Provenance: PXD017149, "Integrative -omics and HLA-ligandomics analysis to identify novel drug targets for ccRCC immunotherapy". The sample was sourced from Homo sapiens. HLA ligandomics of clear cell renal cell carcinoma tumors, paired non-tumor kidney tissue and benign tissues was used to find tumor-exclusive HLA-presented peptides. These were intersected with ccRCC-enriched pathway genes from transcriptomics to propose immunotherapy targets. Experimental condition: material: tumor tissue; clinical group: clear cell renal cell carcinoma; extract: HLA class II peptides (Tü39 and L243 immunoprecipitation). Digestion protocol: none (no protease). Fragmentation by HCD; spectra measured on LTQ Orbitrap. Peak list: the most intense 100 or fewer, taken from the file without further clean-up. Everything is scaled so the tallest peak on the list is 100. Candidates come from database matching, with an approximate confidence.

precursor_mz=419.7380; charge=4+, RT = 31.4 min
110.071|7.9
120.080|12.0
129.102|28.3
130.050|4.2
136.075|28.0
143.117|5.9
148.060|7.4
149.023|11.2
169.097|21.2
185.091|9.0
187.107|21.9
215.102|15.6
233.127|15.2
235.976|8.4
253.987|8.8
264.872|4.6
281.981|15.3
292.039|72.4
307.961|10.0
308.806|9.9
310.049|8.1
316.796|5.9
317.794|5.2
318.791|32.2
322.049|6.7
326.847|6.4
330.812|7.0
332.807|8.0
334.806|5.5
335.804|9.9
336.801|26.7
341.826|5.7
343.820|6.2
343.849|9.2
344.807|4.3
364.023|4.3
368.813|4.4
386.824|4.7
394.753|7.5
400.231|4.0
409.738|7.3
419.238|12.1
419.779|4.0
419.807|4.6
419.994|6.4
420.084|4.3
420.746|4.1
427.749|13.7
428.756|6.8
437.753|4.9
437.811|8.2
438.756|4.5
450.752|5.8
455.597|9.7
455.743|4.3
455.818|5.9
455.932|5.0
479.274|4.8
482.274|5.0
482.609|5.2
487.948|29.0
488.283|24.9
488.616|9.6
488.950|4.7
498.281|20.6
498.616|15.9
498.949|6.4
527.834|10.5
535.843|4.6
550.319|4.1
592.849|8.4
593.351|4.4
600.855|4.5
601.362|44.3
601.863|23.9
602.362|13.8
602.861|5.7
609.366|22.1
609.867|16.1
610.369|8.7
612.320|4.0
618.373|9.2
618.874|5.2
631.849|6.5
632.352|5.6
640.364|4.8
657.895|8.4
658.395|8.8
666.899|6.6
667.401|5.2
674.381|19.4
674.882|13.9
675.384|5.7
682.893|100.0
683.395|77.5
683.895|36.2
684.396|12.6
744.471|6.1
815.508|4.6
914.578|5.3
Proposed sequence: VDPYMRVAAKRLKE
How sure: secure, 99%
Modifications: none; Elemental formula: C74H126N22O20S; Theoretical neutral mass: 1674.9239 Da; Matched intensity: 44%; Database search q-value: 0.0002; From protein: Prostaglandin reductase 1 (PTGR1, Q14914); Protein's organism: Homo sapiens
Annotation: y1-H2O+ 130.050 | immonium Y 136.075 | y1+ 148.060 | a2+ 187.107 | b2+ 215.102 | y11+++ 455.597 | y11+++ iso1 455.932 | y12+++ 487.948 | y12+++ iso1 488.283 | y12+++ iso2 488.616 | y12+++ iso3 488.950 | y9++ 535.843 | y10-NH3++ 592.849 | y10-NH3++ iso1 593.351 | y10++ 601.362 | y10++ iso1 601.863 | y10++ iso2 602.362 | y10++ iso3 602.861 | y11-NH3++ 674.381 | y11-NH3++ iso1 674.882 | y11-NH3++ iso2 675.384 | y11++ 682.893 | y11++ iso1 683.395 | y11++ iso2 683.895 | y11++ iso3 684.396 | y6+ 744.471 | y7+ 815.508 | y8+ 914.578